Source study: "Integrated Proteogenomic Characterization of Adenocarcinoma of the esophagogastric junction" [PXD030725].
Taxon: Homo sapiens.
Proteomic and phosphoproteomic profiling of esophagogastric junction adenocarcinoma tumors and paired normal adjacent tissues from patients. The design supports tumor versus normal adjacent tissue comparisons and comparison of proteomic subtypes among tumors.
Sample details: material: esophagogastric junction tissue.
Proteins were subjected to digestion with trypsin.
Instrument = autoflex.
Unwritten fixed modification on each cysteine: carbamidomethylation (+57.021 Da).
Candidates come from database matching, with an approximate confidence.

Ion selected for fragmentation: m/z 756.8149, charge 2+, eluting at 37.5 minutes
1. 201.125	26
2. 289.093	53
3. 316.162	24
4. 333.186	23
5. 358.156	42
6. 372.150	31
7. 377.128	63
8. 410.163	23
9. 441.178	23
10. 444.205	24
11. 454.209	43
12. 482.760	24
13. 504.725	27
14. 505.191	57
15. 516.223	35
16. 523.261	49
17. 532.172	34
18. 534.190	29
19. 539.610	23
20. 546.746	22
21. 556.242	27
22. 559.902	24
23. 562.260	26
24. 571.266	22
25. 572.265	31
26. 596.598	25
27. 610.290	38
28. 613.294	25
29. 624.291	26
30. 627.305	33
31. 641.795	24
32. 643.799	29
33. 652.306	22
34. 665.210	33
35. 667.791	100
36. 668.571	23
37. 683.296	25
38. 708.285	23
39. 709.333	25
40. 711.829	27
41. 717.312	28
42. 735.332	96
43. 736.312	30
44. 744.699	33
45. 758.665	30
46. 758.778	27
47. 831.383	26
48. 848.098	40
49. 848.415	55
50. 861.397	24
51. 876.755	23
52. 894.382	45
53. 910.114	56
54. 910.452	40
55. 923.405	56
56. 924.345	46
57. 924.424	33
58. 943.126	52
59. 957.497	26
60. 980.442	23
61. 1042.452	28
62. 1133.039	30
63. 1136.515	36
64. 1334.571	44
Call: LSDAGQYLCQAGDD
Probability correct: 99%
Alternatives: none
Calculated mass: 1511.6198 Da; Mass error: -3.0 ppm; Intensity explained: 25%; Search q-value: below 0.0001; Organism: Homo sapiens; Observed mass: 1511.615 Da; Peptide ends: one end was not made by the enzyme; Order not shown by the fragments: L1-S2, D3-G5, A11-D14
Peak annotations:
201.125 → b2
372.150 → int DAGQ
377.128 → y4
444.205 → b5
505.191 → y5
572.265 → b6
665.210 → y6
717.312 → b7-H2O
735.332 → b7
831.383 → b8-NH3
848.415 → b8
924.345 → y8-NH3
1136.515 → b10